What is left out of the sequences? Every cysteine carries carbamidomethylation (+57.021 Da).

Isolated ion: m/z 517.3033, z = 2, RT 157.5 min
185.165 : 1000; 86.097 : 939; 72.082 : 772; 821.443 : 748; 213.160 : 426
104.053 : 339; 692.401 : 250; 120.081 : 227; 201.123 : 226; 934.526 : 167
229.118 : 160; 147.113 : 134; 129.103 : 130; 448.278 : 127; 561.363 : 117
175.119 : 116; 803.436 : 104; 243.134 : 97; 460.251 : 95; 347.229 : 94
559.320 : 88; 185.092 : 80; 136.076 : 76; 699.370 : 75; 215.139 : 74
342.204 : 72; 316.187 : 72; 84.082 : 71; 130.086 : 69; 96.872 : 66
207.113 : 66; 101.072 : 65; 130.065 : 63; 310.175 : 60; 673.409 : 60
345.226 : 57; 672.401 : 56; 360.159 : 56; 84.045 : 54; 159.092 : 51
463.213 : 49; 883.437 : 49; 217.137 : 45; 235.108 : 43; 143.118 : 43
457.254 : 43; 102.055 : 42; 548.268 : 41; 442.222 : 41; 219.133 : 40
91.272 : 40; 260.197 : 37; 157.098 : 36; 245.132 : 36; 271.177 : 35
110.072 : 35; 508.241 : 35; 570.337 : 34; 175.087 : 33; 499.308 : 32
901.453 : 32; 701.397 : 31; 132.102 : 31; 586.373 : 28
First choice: VLEMLTSLK
Estimated confidence: 0.99
Theoretical neutral mass: 1032.5889 Da
Explained intensity: 73%
Backbone bonds with an ion: 8 of 8
Stretches of unproven order: none
Fragment assignments:
- a2, 185.165
- imm L/I, 86.097
- imm V, 72.082
- y7, 821.443
- b2, 213.160
- imm M, 104.053
- y6, 692.401
- int. SL, 201.123
- y8, 934.526
- y1, 147.113
- y1-18, 129.103
- y4, 448.278
- y5, 561.363
- y7-18, 803.436
- int. LE, 243.134
- y3, 347.229
- int. LT, 215.139
- b3, 342.204
- imm K-17, 84.082
- y1-17, 130.086
- imm E-18, 84.045
- int. ML-28, 217.137
- imm E, 102.055
- y2, 260.197
- int. ML, 245.132

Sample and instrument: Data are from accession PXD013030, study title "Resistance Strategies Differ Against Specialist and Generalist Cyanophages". Recorded for this sample: organism: Synechococcus; treatment: cyanophage infection. The protease used was trypsin. The spectra come from Q Exactive, and fragmentation was by HCD.